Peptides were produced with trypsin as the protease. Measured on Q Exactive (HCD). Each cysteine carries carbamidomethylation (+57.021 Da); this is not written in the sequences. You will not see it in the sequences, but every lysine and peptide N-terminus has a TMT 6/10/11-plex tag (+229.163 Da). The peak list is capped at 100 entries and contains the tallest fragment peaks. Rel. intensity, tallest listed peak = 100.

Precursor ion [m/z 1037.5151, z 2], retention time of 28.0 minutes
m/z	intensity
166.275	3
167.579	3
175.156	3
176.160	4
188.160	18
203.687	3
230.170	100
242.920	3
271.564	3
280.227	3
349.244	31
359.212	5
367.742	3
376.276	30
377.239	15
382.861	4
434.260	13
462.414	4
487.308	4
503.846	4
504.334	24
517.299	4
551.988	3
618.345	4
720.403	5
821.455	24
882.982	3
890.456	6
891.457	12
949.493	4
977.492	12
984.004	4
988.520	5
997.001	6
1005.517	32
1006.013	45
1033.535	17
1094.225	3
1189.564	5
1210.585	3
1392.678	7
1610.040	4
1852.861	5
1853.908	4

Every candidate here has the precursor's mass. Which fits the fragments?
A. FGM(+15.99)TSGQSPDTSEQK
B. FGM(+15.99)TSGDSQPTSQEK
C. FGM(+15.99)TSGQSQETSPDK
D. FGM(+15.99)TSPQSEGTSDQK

FGM(+15.99)TSGQSPDTSEQK, option A.

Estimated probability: 99%
Fragment matches:
376.276,y1
504.334,y2
720.403,y4
821.455,y5
1033.535,y7
1392.678,y11
377.239,b1
434.260,b2
487.308,y2-17
517.299,b3-64
618.345,b4-64
890.456,b7-64
977.492,b8-64
1189.564,b10-64
349.244,a1
1005.517,precursor-64^2+
230.170,tag ion
1006.013,precursor-64^2+ isotope